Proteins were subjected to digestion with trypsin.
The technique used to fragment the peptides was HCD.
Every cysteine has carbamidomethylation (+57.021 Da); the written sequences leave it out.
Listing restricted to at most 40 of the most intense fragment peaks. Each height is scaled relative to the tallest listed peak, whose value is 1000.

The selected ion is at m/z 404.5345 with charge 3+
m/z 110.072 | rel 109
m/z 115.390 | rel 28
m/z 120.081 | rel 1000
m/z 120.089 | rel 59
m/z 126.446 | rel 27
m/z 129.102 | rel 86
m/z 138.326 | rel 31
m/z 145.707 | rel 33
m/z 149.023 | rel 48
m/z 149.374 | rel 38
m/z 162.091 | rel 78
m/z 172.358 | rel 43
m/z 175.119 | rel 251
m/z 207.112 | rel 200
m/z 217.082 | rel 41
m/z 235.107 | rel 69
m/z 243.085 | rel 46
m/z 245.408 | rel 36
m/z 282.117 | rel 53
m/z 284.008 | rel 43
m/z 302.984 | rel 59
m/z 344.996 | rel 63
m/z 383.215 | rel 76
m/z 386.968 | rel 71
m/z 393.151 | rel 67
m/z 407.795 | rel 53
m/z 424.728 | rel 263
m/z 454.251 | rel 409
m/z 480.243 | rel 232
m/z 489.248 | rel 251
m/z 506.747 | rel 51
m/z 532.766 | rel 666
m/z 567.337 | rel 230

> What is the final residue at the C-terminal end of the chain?
R = arginine.

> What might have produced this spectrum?
FSQ[Deamidated]GSHLAAHR
Assignment confidence: firm

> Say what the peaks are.
  110.072 imm(H)
  120.081 imm(F)
  175.119 y1
  207.112 a2
  217.082 internal SQ[Deamidated]
  235.107 b2
  282.117 internal GSH
  383.215 y3
  424.728 y8^2
  454.251 y4
  480.243 y9-18^2
  489.248 y9^2
  532.766 y10^2
  567.337 y5

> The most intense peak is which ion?
Identity of m/z 120.081: imm(F) - the immonium ion of phenylalanine.

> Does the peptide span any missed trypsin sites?
Missed cleavages: none.

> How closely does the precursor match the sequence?
The calculated m/z equals 404.5354; accordingly, the error equals -2.2 ppm.

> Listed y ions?
y1, y3, y4, y5, y8, y9 and y10.